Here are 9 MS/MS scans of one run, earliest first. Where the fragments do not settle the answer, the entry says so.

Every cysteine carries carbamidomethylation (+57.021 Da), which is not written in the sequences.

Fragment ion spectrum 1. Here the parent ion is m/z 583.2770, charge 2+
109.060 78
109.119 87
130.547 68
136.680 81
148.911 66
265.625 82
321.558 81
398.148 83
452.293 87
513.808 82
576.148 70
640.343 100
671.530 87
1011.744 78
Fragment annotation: 640.343 [y6]
Call: SPPEDPAEAPR
Match probability: 60%
Could also be: n/a

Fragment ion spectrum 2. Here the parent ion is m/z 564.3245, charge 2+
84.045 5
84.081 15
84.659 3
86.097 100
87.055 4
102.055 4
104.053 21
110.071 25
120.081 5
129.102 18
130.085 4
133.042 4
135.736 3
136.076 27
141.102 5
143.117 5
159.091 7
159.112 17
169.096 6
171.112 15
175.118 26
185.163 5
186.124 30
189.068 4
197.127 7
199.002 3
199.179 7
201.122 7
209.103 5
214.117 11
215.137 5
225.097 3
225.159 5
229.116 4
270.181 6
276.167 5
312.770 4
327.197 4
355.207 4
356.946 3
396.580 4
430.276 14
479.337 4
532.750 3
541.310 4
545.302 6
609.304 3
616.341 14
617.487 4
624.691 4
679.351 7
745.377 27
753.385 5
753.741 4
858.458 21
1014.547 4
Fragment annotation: 84.045 [imm E-H2O]; 86.097 [imm L/I]; 102.055 [imm E]; 143.117 [a2]; 171.112 [b2]; 175.118 [y1]; 270.181 [b3]; 430.276 [y4]; 545.302 [y5]; 616.341 [y6]; 745.377 [y7]; 858.458 [y8]; 1014.547 [y10]
Call: LGVLEADAAIR
Match probability: 99%
Could also be: n/a
Error: -0.2 ppm
Intensity explained: 43%
Organism: Felis catus

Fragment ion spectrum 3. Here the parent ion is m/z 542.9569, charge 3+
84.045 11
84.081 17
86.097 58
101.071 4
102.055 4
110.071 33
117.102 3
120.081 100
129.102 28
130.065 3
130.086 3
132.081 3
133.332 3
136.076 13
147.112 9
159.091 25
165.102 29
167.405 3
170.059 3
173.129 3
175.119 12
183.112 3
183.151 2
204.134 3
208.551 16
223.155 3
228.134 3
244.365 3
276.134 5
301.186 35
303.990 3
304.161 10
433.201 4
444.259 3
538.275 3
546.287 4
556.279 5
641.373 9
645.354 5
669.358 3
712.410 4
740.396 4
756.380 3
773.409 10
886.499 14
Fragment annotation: 84.045 [imm E-H2O]; 86.097 [imm L/I]; 101.071 [imm Q]; 102.055 [imm E]; 110.071 [imm H]; 120.081 [imm F]; 175.119 [y1]; 228.134 [internal QV]; 276.134 [b2]; 304.161 [y2]; 433.201 [y3]; 546.287 [y4]; 645.354 [y5]; 740.396 [y12(2+)]; 756.380 [y6-NH3]; 773.409 [y6]; 886.499 [y7]
Call: FQVQTHLQVIEER
Match probability: 99%
Could also be: n/a
Error: -2.3 ppm
Intensity explained: 54%
Organism: Felis catus

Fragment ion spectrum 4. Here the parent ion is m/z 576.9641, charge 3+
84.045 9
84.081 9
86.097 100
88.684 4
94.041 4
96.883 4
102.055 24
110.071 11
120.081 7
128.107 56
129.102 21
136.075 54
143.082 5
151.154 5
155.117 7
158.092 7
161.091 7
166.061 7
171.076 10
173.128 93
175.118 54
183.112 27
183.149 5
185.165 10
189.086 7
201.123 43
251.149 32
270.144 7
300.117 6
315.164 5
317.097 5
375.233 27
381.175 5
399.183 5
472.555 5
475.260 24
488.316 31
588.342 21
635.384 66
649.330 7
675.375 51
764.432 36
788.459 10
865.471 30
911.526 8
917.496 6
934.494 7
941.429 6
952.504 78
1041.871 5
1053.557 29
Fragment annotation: 84.045 [imm E-H2O]; 86.097 [imm L/I]; 102.055 [imm E]; 110.071 [imm H]; 136.075 [imm Y]; 158.092 [y1-NH3]; 175.118 [y1]; 251.149 [b2]; 270.144 [internal PAT]; 315.164 [internal SLN]; 399.183 [internal PATE]; 475.260 [y4]; 588.342 [y5]; 649.330 [b6]; 675.375 [y6]; 788.459 [y7]; 917.496 [y8]; 941.429 [b8]
Call: LHPATEYEISLNSVR
Match probability: 99%
Could also be: n/a
Error: -8.0 ppm
Intensity explained: 39%
Organism: Felis catus
Probable co-eluting peptide: VTSTEFISLR (2+, m/z 576.81): 201.123 [b2]; 375.233 [y3]; 488.316 [y4]; 635.384 [y5]; 865.471 [y7]; 952.504 [y8]; 1053.557 [y9]

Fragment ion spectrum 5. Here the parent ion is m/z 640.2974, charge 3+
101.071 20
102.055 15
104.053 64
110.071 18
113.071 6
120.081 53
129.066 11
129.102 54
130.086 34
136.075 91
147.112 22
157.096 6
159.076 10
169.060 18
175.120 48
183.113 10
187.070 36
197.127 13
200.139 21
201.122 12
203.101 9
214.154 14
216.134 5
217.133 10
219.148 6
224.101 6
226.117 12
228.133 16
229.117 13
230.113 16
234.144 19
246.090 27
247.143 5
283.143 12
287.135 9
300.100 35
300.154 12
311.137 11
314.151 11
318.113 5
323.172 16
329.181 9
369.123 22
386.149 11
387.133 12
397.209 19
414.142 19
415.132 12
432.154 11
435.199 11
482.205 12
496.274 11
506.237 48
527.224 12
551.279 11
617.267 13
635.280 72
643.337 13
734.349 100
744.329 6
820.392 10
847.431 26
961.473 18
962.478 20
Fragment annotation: 101.071 [imm Q]; 120.081 [imm F]; 129.102 [y1-H2O]; 130.086 [y1-NH3]; 136.075 [imm Y]; 147.112 [y1]; 203.101 [b2]; 216.134 [y2-H2O]; 234.144 [y2]; 300.154 [b3]; 323.172 [internal PPQ]; 397.209 [b4]; 496.274 [y4]; 551.279 [internal PPQLD]; 643.337 [y5]
Call: TTPPQLDSDGTYFVYSK
Match probability: 90%
Could also be: n/a
Error: -15.2 ppm
Intensity explained: 29%
Probable co-eluting peptide: EGMNIVEAMER (2+, m/z 639.79): 175.120 [y1]; 187.070 [b2]; 318.113 [b3]; 432.154 [b4]; 435.199 [y3]; 506.237 [y4]; 635.280 [y5]; 734.349 [y6]; 847.431 [y7]; 961.473 [y8]

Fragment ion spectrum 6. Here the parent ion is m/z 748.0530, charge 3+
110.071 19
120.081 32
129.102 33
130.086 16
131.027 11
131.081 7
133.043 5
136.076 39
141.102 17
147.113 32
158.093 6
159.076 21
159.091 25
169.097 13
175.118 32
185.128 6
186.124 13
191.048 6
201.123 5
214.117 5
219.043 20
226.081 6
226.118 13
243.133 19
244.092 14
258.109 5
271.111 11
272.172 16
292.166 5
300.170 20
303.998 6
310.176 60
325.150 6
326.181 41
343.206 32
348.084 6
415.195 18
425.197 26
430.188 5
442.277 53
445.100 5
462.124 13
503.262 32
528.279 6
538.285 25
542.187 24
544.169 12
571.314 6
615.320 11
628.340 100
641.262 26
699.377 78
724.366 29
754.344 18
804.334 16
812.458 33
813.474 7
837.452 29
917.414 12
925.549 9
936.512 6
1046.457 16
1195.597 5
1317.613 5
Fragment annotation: 131.081 [a2]; 158.093 [y1-NH3]; 159.076 [b2]; 175.118 [y1]; 258.109 [internal AGE]; 326.181 [y3-NH3]; 343.206 [y3]; 442.277 [y4]; 571.314 [y5]; 628.340 [y6]; 699.377 [y7]; 812.458 [y8]; 925.549 [y9]; 1317.613 [b14]
Call: SALPTSGSSTGELELLAGEVPAR
Match probability: 90%
Could also be: n/a
Error: -5.2 ppm
Intensity explained: 34%
Organism: Felis catus

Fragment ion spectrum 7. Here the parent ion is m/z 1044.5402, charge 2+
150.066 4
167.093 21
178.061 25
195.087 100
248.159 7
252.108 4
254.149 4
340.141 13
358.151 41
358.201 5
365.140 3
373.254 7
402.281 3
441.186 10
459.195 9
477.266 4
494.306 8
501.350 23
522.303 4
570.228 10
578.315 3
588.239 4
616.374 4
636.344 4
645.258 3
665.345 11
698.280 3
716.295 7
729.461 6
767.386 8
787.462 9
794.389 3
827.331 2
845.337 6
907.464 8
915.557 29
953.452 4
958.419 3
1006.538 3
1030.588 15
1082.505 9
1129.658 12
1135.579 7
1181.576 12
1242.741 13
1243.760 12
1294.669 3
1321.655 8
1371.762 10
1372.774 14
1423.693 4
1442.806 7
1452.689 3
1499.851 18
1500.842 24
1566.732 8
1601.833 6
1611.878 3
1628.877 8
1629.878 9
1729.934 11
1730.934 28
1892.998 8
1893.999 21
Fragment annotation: 248.159 [y2]; 254.149 [b3-H2O]; 477.266 [y4]; 494.306 [a5]; 522.303 [b5]; 578.315 [y5]; 636.344 [b6]; 665.345 [y6]; 767.386 [b7]; 794.389 [y7]; 907.464 [y8]; 953.452 [b8]; 1006.538 [y9]; 1082.505 [b9]; 1135.579 [y10]; 1181.576 [b10]; 1294.669 [b11]; 1321.655 [y11]; 1423.693 [b12]; 1452.689 [y12]; 1566.732 [y13]
Call: LTGLHNMWEVLESTTQTK
Match probability: 90%
Could also be: n/a
Error: +14.4 ppm
Intensity explained: 18%
Organism: Felis catus
Probable co-eluting peptide: GHYTEGAELVDSVLDVVRK (2+, m/z 1044.04): 195.087 [b2]; 358.151 [b3]; 402.281 [y3]; 459.195 [b4]; 501.350 [y4]; 588.239 [b5]; 616.374 [y5]; 645.258 [b6]; 716.295 [b7]; 729.461 [y6]; 845.337 [b8]; 915.557 [y8]; 958.419 [b9]; 1030.588 [y9]; 1129.658 [y10]; 1242.741 [y11]; 1442.806 [y13]; 1628.877 [y15]; 1729.934 [y16]; 1892.998 [y17]

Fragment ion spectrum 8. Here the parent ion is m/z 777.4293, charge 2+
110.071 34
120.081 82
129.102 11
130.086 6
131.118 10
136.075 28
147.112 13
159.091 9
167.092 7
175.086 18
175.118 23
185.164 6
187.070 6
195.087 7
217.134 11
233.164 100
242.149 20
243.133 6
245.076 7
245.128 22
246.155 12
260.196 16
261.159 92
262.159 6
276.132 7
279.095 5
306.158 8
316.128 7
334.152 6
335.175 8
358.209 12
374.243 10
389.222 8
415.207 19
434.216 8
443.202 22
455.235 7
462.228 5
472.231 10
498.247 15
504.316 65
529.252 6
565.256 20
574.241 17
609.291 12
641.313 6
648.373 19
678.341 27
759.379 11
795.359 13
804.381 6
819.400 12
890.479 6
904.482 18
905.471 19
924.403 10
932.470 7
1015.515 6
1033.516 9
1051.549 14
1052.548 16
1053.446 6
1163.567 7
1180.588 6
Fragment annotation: 110.071 [imm H]; 120.081 [imm F]; 129.102 [y1-H2O]; 130.086 [y1-NH3]; 147.112 [y1]; 233.164 [a2]; 261.159 [b2]; 374.243 [b3]; 1163.567 [b11-NH3]; 1180.588 [b11]
Call: FLIAHNPTNATLNK
Match probability: 40%
Could also be: MIPLYDKGDFILK at M+1 - 15%; FLIAHNPTNATNLK - 10%
Probable co-eluting peptide: AFVHWYVGEGMEEGEFSEAR (3+, m/z 777.34): 175.118 [y1]; 246.155 [y2]; 462.228 [y4]; 795.359 [y7]; 804.381 [b6]; 924.403 [y8]; 1053.446 [y9]

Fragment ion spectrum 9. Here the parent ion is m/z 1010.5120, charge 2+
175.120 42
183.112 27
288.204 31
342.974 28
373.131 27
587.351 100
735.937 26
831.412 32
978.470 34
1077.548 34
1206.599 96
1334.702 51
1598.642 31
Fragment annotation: 175.120 [y1]; 183.112 [b2-H2O]; 288.204 [y2]; 587.351 [y5]; 831.412 [y7]; 978.470 [y8]; 1077.548 [y9]; 1206.599 [y10]; 1334.702 [y11]
Call: VTQDELKEVFEDAVEIR
Match probability: 99%
Could also be: n/a
Error: -3.3 ppm
Intensity explained: 80%
Organism: Felis catus

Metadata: This sample is of Felis catus origin. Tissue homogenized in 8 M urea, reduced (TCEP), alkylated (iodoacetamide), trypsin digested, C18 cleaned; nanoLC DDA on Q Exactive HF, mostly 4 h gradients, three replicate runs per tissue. Sample conditions: material: brain tissue; health: healthy. The enzyme used for digestion was trypsin. Fragmentation: HCD; instrument: Q Exactive HF.